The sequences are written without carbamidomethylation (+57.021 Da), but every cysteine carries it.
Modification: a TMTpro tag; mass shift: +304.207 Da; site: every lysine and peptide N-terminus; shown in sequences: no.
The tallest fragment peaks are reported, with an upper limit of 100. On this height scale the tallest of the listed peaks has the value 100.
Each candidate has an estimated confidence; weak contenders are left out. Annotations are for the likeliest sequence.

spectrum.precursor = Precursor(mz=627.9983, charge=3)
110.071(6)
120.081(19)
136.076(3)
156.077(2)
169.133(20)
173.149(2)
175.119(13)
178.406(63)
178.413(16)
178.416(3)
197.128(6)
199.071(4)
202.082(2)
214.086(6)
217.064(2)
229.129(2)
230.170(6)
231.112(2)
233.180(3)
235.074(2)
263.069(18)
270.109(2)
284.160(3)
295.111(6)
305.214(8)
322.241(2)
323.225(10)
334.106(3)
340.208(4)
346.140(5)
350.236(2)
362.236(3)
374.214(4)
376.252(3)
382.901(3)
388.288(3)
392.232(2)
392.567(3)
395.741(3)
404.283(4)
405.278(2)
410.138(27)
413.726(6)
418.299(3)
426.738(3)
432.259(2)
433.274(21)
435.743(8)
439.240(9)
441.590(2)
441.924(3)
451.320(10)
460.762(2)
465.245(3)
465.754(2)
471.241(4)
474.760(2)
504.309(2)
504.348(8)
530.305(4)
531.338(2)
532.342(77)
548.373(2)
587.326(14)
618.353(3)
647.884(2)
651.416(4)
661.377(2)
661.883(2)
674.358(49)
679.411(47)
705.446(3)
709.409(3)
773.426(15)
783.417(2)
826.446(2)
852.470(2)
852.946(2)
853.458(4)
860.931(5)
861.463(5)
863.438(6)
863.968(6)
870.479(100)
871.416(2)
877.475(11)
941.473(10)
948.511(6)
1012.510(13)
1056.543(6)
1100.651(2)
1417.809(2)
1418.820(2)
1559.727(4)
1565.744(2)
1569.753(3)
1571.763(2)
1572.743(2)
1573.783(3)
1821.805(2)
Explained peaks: 175.119 y(1)+; 374.214 y(4)+; 530.305 y(6)+; 587.326 y(7)+; 674.358 y(8)+; 773.426 y(9)+; 870.479 y(10)+; 435.743 y(10)++; 1056.543 y(12)+; 362.236 b(1)+; 433.274 b(2)+; 532.342 b(3)+; 679.411 b(4)+; 826.446 b(5)+; 941.473 b(6)+; 1012.510 b(7)+; 229.129 y(2)-NH3+; 852.470 y(10)-H2O+; 853.458 y(10)-NH3+; 426.738 y(10)-H2O++; 877.475 b(6)-CH4SO+; 948.511 b(7)-CH4SO+; 405.278 a(2)+; 504.348 a(3)+; 651.416 a(4)+; 169.133 int PV-CO; 197.128 int PV; 202.082 int SGG; 235.074 int M[Oxidation]D-CO; 263.069 int M[Oxidation]D; 284.160 int PVS; 295.111 int FM[Oxidation]; 334.106 int M[Oxidation]DA; 410.138 int FM[Oxidation]D; 120.081 imm F; 305.214 intact tag
Proposed peptide: GAVFM[Oxidation]DAPVSGGVGAAR
Probability correct: 99%
Also possible: none close
PTMs: oxidation on M5 | Calculated monoisotopic mass: 1880.9739 Da | Precursor mass error: -0.5 ppm | Matched intensity: 66% | Bonds covered: 13 of 16 | Source protein: 3-hydroxyisobutyrate dehydrogenase, mitochondrial (HIBADH, P31937) | Organism: Homo sapiens | Precursor neutral mass: 1880.973 Da | Cleavage: one end was not made by the enzyme | Order taken from the database: G12-V13, G14-A16

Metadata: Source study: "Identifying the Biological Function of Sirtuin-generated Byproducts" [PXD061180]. The sample was prepared from Homo sapiens. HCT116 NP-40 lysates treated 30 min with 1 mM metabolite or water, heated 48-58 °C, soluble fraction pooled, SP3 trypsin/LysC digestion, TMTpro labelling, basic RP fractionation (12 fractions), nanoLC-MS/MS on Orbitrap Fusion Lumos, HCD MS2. Sample conditions: strain: HCT116; material: cell lysate; extract: soluble fraction after 48-58 °C heat gradient; multiplexed treatments: water control, O-acetyl-ADP-ribose, ADP-ribose, nicotinamide, NAD, AMP (1 mM each). The peptides come from proteins digested with trypsin. Note that the data were acquired on Orbitrap Fusion Lumos with HCD fragmentation.